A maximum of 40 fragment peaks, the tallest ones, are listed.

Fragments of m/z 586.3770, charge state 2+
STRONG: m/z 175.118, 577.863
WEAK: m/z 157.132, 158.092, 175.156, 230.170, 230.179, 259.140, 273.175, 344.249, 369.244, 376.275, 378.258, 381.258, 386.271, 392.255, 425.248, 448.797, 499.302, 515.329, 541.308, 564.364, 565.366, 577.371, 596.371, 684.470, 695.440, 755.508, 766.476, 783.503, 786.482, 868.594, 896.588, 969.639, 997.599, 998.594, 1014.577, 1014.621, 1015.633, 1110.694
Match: [TMT6plex]-RLNVALTR
Estimated confidence: highly likely, 95%
Chemical formula: C48[13C]4H95N16[15N]O13; Calculated monoisotopic mass: 1170.7400 Da; Precursor neutral mass: 1170.739 Da
Interpreted peaks: y1 175.118, y7 786.482, b1 386.271, b5 783.503, b5(2+) 392.255, b6 896.588, b6(2+) 448.797, y1-NH3 158.092, y2-NH3 259.140, b3-NH3 596.371, b4-NH3 695.440, b5-NH3 766.476, a5 755.508, a6 868.594, precursor-H2O(2+) 577.371, precursor-NH3(2+) 577.863, whole tag 230.170

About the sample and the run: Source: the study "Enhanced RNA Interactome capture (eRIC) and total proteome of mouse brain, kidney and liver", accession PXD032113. Taxonomy: Mus musculus. Conditions of this sample: strain: C57BL/6J; genotype: wild type. The digest was prepared with trypsin. MS used: Orbitrap Fusion Lumos.